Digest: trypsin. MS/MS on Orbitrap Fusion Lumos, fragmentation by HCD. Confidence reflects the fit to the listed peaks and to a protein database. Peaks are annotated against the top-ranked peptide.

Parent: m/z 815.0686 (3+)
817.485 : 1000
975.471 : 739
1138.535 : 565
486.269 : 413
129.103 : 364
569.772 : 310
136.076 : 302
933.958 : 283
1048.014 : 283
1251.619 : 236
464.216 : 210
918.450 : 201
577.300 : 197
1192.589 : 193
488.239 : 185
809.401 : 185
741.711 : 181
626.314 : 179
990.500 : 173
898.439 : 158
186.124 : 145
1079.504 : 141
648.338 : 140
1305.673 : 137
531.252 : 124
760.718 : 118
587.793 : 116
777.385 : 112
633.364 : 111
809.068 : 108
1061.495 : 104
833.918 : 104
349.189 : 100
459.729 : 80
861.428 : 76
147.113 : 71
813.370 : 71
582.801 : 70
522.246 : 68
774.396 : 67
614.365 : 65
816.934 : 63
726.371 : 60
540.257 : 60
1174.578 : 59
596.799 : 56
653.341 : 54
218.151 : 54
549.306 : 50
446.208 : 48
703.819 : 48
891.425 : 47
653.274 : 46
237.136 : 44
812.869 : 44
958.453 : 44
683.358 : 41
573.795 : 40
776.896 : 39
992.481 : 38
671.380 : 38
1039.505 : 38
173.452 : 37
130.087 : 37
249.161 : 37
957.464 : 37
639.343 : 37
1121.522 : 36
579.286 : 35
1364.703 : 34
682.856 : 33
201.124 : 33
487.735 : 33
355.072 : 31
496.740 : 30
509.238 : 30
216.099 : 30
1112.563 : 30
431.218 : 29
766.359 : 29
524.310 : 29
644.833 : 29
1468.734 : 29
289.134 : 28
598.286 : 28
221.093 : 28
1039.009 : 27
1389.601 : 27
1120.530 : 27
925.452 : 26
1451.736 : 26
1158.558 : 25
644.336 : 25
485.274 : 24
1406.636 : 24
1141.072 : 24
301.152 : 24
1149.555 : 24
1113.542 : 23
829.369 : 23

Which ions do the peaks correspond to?
975.471 y10 | 1138.535 y11 | 486.269 y5 | 129.103 y1-18 | 569.772 y11(2+) | 136.076 Y immonium | 933.958 y18(2+) | 1048.014 y20(2+) | 1251.619 y12 | 464.216 b4 | 918.450 y9 | 577.300 b5 | 1192.589 b11 | 488.239 y10(2+) | 809.401 precursor-17(3+) | 741.711 y21(3+) | 626.314 y12(2+) | 990.500 y19(2+) | 898.439 y17(2+) | 186.124 internal-GK | 1079.504 b10 | 648.338 b6 | 1305.673 b12 | 531.252 b10-18(2+) | 760.718 y22(3+) | 587.793 b11-18(2+) | 777.385 b7 | 809.068 precursor-18(3+) | 1061.495 b10-18 | 833.918 y16(2+) | 349.189 b3 | 459.729 y9(2+) | 861.428 y8 | 147.113 y1 | 774.396 y7 | 614.365 y6 | 726.371 y14(2+) | 540.257 b10(2+) | 1174.578 b11-18 | 596.799 b11(2+) | 653.341 b12(2+) | 218.151 y2 | 549.306 a5 | 891.425 b8 | 958.453 y10-17 | 683.358 y13(2+) M+1 | 776.896 y15(2+) | 992.481 b9 | 1039.505 y20-17(2+) | 130.087 y1-17 | 957.464 y10-18 | 1364.703 y13 | 682.856 y13(2+) | 201.124 y2-17 | 487.735 b9-18(2+) | 496.740 b9(2+) | 216.099 internal-NT | 431.218 y8(2+) | 644.833 b12-17(2+) | 1468.734 b13 | 289.134 internal-C[Carbamidomethyl]K | 221.093 b2 | 1039.009 y20-18(2+) | 1120.530 y11-18 | 925.452 y18-17(2+) | 1451.736 y14 | 644.336 b12-18(2+) | 301.152 internal-GKD | 1113.542 b21(2+)

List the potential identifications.
- YGKDLAENTSILYGGSC[Carbamidomethyl]KPGNAK (secure)